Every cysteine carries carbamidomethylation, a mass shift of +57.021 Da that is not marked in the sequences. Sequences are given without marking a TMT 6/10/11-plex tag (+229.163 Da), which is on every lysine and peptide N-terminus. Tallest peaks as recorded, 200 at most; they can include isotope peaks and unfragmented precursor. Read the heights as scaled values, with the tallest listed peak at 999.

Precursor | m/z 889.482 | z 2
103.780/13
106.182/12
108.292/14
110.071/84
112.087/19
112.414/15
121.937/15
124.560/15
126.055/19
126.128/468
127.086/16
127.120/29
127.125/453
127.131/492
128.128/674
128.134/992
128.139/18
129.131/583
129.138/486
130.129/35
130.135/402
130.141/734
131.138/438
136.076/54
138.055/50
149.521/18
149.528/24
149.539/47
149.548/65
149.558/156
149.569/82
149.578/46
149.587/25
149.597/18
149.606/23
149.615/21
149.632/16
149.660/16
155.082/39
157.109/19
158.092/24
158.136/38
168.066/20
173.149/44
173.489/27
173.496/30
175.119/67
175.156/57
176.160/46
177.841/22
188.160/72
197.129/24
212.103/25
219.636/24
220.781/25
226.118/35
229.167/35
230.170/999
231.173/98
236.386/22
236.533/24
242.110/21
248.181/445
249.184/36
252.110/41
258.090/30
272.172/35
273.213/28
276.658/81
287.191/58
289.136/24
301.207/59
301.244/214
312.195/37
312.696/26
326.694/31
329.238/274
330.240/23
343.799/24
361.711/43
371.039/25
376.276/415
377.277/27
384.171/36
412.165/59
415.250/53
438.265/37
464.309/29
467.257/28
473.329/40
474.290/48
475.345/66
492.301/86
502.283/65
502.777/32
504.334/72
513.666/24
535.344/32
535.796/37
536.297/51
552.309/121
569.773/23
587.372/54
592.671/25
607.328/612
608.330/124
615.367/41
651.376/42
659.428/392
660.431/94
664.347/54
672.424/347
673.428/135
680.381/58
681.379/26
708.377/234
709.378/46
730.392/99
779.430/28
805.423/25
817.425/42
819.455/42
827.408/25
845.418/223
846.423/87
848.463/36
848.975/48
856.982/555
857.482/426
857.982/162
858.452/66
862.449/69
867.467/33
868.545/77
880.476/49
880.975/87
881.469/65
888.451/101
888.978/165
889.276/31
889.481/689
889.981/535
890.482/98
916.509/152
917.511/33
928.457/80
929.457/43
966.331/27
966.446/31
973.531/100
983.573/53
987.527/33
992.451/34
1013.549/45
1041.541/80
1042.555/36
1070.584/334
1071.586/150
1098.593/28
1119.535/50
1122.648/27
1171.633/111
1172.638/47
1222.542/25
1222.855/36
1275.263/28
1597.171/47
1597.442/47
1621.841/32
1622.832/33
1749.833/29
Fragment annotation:
m/z 376.276: y1 +K
m/z 475.345: y2 +V
m/z 659.428: y4 +PS
m/z 819.455: y5 +C
m/z 916.509: y6 +P
m/z 973.531: y7 +G
m/z 1070.584: y8 +P
m/z 535.796: y8^2+
m/z 1171.633: y9 +T
m/z 329.238: b1 +V
m/z 492.301: b2 +Y
m/z 607.328: b3 +D
m/z 708.377: b4 +T
m/z 805.423: b5 +P
m/z 862.449: b6 +G
m/z 1119.535: b8 +PC
m/z 474.290: b2-H2O
m/z 301.244: a1
m/z 464.309: a2
m/z 680.381: a4
m/z 880.476: parent-H2O^2+
m/z 880.975: parent-NH3^2+
m/z 889.481: parent^2+
m/z 412.165: internal PGPC
m/z 136.076: Y immonium
m/z 230.170: whole tag
m/z 126.128: tag reporter
m/z 127.120: tag reporter
m/z 127.125: tag reporter
m/z 127.131: tag reporter
m/z 128.128: tag reporter
m/z 128.134: tag reporter
m/z 128.139: tag reporter
m/z 129.131: tag reporter
m/z 129.138: tag reporter
m/z 130.129: tag reporter
m/z 130.135: tag reporter
m/z 130.141: tag reporter
m/z 131.138: tag reporter
m/z 231.173: whole tag isotope
m/z 330.240: b1 isotope
m/z 377.277: y1 isotope
m/z 608.330: b3 isotope
m/z 660.431: y4 isotope
m/z 681.379: a4 isotope
m/z 709.378: b4 isotope
m/z 881.469: parent-NH3^2+ isotope
m/z 889.981: parent^2+ isotope
m/z 890.482: parent^2+ 2nd isotope
m/z 917.511: y6 isotope
m/z 1071.586: y8 isotope
m/z 1172.638: y9 isotope
Sequence: VYDTPGPCPSVK 0.99
Modified residues: only the fixed ones
Calculated mass: 1776.9486 Da
Matched intensity: 64%
Cleavages seen: 10 of 11

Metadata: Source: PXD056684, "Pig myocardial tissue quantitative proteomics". Species of origin: Sus scrofa domesticus. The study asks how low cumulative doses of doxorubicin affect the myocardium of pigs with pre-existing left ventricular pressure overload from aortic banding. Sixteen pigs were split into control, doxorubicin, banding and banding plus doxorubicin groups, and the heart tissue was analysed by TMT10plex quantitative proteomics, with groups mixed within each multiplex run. The sample: strain: Large White; material: myocardial tissue. The protease here was trypsin. MS instrument: Orbitrap Fusion | fragmentation: HCD.